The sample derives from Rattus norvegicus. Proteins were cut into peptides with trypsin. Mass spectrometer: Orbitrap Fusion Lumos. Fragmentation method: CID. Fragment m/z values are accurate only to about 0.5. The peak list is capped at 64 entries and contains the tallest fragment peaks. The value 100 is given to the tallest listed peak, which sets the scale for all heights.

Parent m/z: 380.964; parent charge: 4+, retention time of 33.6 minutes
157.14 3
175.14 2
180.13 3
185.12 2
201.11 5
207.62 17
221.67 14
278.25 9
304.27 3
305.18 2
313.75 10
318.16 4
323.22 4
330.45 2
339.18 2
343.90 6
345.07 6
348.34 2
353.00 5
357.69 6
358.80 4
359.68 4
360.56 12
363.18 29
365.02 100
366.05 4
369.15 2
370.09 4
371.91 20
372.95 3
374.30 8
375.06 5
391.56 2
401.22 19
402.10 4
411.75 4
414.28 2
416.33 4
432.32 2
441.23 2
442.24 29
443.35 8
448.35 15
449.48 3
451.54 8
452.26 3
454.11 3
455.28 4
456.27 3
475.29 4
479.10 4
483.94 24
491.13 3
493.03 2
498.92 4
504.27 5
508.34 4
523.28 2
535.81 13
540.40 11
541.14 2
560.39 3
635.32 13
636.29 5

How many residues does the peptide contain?
Residue count: 10.

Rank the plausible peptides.
(tmtpro)-HLALM(ox)PHPER
Confidence in the match: very strong, 99%

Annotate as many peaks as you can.
175.14 y(1) | 304.27 y(2) | 401.22 y(3) | 635.32 y(5) | 448.35 y(7)++ | 483.94 y(8)++ | 540.40 y(9)++ | 360.56 y(9)+++ | 442.24 b(1) | 221.67 b(1)++ | 278.25 b(2)++ | 313.75 b(3)++ | 402.10 y(3) isotope | 443.35 b(1) isotope | 636.29 y(5) isotope

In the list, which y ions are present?
y1, y2, y3, y5, y7, y8 and y9.

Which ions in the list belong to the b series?
b1, b2 and b3.

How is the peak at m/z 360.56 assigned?
m/z 360.56 is y(9)+++: the last 9 residues (LALMPHPER), charge 3+.

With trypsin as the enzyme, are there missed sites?
None present.